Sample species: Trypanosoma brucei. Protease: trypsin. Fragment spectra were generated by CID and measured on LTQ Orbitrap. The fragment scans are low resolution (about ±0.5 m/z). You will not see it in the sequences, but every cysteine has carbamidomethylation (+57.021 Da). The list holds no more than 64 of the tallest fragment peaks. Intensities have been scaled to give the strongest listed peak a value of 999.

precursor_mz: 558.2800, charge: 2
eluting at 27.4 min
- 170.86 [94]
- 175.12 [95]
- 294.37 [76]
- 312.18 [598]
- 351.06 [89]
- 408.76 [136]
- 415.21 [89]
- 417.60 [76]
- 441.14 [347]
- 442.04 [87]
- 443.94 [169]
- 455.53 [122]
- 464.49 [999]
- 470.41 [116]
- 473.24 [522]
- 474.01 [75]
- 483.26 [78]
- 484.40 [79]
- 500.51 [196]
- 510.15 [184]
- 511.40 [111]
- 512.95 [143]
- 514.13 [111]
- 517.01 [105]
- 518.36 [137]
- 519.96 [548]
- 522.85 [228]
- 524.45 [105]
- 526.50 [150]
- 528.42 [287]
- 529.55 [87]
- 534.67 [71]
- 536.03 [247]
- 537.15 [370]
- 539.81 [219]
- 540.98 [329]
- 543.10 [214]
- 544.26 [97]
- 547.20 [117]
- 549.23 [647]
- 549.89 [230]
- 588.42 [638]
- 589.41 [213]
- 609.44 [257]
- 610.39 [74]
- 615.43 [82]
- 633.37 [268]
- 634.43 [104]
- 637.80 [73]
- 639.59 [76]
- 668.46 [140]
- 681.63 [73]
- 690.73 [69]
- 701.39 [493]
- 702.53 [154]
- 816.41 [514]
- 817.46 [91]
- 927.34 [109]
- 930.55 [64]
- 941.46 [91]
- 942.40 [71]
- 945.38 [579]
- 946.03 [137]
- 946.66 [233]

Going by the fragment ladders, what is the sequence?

Precursor m/z 558.2800 at 2+ works out to 1114.545 Da neutral mass.

y ions read from the C-terminal end; the starting point is water plus a proton (19.018):
y1 175.12: +156.10 = R
y2 312.18: +137.06 = H
y3 441.14: +128.96 = E
y4 588.42: +147.28 = F
y5 701.39: +112.97 = L/I
y6 816.41: +115.02 = D
y7 945.38: +128.97 = E
Subtracting the last y ion from MH+: 170.17 = a mass that would fit A + V, or G + L/I

From a start of one proton (1.007), the b ions read from the N-terminal end:
b(n) 415.21: +414.20 = a stretch of undetermined residues
b(n) 528.42: +113.21 = L/I
b(n) 941.46: +413.04 = a stretch of undetermined residues
What remains between the final b ion and the whole peptide (MH+, less water)? 156.08 = R

From these steps alone: [170.17 Da]EDLFEHR. L stands for leucine or isoleucine, which have the same mass.

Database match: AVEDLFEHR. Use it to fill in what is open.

AV accounts for the 170.17 gap (calc. 170.106).
The peptide's calculated mass is 1114.541 Da.

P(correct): 99%
Identified fragments:
  175.12 y1
  312.18 y2
  408.76 y6++
  415.21 b4
  441.14 y3
  442.04 y3 M+1
  473.24 y7++
  510.15 b5-H2O
  522.85 y8++
  528.42 b5
  529.55 b5 M+1
  549.23 precursor-H2O++
  588.42 y4
  589.41 y4 M+1
  701.39 y5
  702.53 y5 M+1
  816.41 y6
  817.46 y6 M+1
  941.46 b8
  945.38 y7